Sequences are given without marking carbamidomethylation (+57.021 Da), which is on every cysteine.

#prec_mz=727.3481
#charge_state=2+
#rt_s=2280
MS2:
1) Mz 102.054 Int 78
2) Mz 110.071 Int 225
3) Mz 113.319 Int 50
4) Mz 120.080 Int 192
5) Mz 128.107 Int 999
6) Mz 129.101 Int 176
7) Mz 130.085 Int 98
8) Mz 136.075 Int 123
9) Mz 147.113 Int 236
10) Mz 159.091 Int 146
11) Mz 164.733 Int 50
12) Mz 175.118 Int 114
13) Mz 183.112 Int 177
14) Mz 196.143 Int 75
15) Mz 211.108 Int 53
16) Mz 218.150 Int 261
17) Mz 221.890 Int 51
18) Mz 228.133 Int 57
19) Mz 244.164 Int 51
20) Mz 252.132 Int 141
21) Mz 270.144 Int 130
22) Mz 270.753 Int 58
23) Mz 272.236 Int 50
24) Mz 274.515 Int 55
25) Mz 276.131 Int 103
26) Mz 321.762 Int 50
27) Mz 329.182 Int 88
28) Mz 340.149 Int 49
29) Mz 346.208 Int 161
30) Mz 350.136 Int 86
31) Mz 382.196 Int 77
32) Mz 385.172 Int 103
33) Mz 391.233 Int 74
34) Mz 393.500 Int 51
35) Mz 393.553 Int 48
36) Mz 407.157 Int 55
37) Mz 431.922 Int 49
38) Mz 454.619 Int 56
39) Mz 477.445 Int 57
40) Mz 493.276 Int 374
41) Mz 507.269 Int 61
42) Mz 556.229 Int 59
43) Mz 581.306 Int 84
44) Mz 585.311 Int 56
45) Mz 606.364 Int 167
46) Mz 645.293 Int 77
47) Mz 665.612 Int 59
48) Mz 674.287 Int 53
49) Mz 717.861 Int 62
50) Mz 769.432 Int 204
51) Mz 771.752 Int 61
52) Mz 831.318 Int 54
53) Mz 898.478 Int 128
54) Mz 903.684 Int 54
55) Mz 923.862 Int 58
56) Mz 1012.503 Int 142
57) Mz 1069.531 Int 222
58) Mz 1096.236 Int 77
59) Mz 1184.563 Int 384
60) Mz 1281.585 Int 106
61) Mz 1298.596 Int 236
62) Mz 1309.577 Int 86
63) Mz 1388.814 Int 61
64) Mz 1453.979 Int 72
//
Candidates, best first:
1) [+42.0106]-LNDGNEYLFQAK	0.99
Modified residues: acetylation on the N-terminus | Chemical formula: C65H96N16O22 | Error: -4.7 ppm | Intensity explained: 63% | Organism: Homo sapiens | Order taken from the database: none
Annotation:
102.05	immonium E
120.08	immonium F
128.11	a1
129.10	y1-H2O
130.09	y1-NH3
136.08	immonium Y
147.11	y1
218.15	y2
252.13	b2-H2O
270.14	b2
329.18	y3-NH3
346.21	y3
385.17	b3
407.16	int NEY
493.28	y4
556.23	b5
606.36	y5
769.43	y6
831.32	b7-NH3
898.48	y7
1012.50	y8
1069.53	y9
1184.56	y10
1281.59	y11-NH3
1298.60	y11

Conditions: Material from Homo sapiens was analysed. Enzyme used for proteolysis: trypsin. Fragmented using HCD.